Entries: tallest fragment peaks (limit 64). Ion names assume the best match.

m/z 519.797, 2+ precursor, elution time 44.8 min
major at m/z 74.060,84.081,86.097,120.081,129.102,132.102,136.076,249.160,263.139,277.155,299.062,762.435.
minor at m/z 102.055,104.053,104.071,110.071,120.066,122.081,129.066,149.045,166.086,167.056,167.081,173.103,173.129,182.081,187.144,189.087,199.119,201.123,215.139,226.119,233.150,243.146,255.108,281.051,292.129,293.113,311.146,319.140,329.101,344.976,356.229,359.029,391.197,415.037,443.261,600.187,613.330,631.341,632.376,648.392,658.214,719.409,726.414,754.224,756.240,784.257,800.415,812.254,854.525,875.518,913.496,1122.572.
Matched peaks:
immonium T 74.06
immonium K-NH3 84.08
immonium L/I 86.10
y1 132.10
immonium Y 136.08
internal IS-CO 173.13
internal ST 189.09
internal IS 201.12
y2-H2O 215.14
y2 233.15
internal NK 243.15
a2 249.16
b2 277.16
internal INK 356.23
b3 391.20
internal NKIS 443.26
b5 632.38
y6 648.39
b6 719.41
y7 762.44
y8 875.52
Shortlist: {"YINKISSTL": 0.99}
Mods: none | Calculated mass: 1037.5757 Da | Matched intensity: 61% | Taxon: Homo sapiens | Observed mass: 1037.579 Da | Residues whose order the peaks leave open: K4-I5

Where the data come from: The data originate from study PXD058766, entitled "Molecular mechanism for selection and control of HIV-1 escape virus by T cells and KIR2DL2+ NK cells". Organisms in this study: Homo sapiens and Human immunodeficiency virus 1. Conditions of this sample: strain: CD4.221-C*12:02; material: B lymphoblastoid cells; treatment: HIV-1 NL4-3 PolV472A infection; genotype: virus Pol V472A mutant; time: 3 days post infection; extract: HLA class I peptides (W6/32 immunoprecipitation); fraction: odd fraction pool. No enzymatic digestion preceded the measurement of these peptides. Measurements were performed with Q Exactive HF as the instrument.